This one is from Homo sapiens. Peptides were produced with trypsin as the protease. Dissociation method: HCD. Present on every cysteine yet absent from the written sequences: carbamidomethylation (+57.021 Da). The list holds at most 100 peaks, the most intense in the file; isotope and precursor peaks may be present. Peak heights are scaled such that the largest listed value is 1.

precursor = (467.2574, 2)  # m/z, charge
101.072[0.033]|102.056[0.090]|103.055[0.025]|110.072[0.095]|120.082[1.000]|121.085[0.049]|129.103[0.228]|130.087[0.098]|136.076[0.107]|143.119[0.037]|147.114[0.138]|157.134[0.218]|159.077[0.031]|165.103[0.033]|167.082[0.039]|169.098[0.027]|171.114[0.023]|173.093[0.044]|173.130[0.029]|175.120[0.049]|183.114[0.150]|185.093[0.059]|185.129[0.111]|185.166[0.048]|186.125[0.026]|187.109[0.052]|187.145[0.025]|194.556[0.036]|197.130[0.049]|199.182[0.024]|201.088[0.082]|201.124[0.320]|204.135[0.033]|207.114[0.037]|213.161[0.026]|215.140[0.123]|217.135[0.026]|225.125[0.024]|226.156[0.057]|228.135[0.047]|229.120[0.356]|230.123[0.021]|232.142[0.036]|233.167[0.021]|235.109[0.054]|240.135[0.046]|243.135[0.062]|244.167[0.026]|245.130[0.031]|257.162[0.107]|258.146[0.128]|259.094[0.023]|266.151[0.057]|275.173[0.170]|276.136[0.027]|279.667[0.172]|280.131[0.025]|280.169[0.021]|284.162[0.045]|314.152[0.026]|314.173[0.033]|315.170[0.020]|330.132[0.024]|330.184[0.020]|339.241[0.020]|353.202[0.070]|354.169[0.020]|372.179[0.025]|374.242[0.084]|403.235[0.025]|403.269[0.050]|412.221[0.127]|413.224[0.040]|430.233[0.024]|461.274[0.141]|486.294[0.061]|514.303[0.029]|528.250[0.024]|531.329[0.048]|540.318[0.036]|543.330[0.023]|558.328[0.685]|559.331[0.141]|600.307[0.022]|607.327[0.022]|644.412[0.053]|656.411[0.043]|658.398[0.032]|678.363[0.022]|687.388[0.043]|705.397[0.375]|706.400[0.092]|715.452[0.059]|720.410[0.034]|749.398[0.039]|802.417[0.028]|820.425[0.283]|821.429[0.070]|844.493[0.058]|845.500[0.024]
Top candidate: LN[Deamidated]FPSVQK
Reliability: high, 99%
Modifications: deamidation on N2 | Molecular formula: C43H68N10O13 | Theoretical neutral mass: 932.4967 Da | Precursor error: +3.8 ppm | Observed mass: 932.500 Da
Assigned peaks: {"120.08": "imm F", "558.33": "y5", "705.40": "y6", "229.12": "b2", "201.12": "a2", "820.43": "y7", "129.10": "y1-H2O", "279.67": "y5^2", "275.17": "y2", "461.27": "y4", "559.33": "y5+i", "147.11": "y1", "258.15": "y2-NH3", "412.22": "int PSVQ", "257.16": "y2-H2O", "130.09": "y1-NH3", "706.40": "y6+i", "374.24": "y3", "821.43": "y7+i", "353.20": "y6^2", "185.09": "int PS", "266.15": "int PSV-H2O", "187.11": "int SV", "121.09": "imm F+i", "228.14": "int VQ", "284.16": "int PSV", "687.39": "y6-H2O", "413.22": "int PSVQ+i", "167.08": "int PS-H2O", "540.32": "y5-H2O", "101.07": "imm Q", "245.13": "int FP", "802.42": "y7-H2O", "169.10": "int SV-H2O", "217.14": "int FP-CO", "280.17": "y5^2+i", "230.12": "b2+i", "315.17": "int SVQ"}